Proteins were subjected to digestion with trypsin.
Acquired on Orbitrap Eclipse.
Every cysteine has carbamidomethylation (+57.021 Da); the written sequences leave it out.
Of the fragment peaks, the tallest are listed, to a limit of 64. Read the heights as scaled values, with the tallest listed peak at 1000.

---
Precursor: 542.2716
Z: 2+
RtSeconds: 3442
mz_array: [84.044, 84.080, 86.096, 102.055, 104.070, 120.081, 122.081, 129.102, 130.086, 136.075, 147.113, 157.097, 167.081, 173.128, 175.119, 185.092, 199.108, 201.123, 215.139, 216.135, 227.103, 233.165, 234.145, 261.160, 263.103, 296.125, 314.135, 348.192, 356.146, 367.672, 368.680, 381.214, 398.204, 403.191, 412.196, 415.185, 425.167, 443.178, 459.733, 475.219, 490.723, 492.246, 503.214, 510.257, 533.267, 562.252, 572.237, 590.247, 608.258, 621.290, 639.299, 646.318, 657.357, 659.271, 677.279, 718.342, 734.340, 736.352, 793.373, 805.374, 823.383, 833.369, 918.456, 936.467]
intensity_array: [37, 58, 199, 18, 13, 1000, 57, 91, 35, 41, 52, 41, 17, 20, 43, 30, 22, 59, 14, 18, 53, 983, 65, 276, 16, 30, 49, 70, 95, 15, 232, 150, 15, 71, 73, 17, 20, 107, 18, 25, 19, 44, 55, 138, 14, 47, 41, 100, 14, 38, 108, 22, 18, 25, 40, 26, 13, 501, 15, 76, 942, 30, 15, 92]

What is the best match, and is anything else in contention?
* FLSPEEFSK (0.99)

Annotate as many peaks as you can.
84.044: immonium E-H2O, 84.080: immonium K-NH3, 86.096: immonium L/I, 102.055: immonium E, 120.081: immonium F, 129.102: y1-H2O, 130.086: y1-NH3, 147.113: y1, 157.097: SP-CO internal, 167.081: SP-H2O internal, 173.128: LS-CO internal, 185.092: SP internal, 199.108: PE-CO internal, 201.123: LS internal, 216.135: y2-H2O, 227.103: PE internal, 233.165: a2, 234.145: y2, 261.160: b2, 296.125: SPE-H2O internal, 314.135: SPE internal, 348.192: b3, 356.146: PEE internal, 368.680: y6^2, 381.214: y3, 403.191: y7-H2O^2, 412.196: y7^2, 443.178: SPEE internal, 459.733: y8-H2O^2, 492.246: y4-H2O, 503.214: PEEF internal, 510.257: y4, 533.267: prec-H2O^2, 590.247: PEEFS internal, 621.290: y5-H2O, 639.299: y5, 718.342: y6-H2O, 736.352: y6, 805.374: y7-H2O, 823.383: y7, 918.456: y8-H2O, 936.467: y8

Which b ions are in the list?
b2 and b3.

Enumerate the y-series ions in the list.
y1, y2, y3, y4, y5, y6, y7 and y8.

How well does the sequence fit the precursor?
The deviation from the calculated m/z of 542.2715 is +0.2 ppm.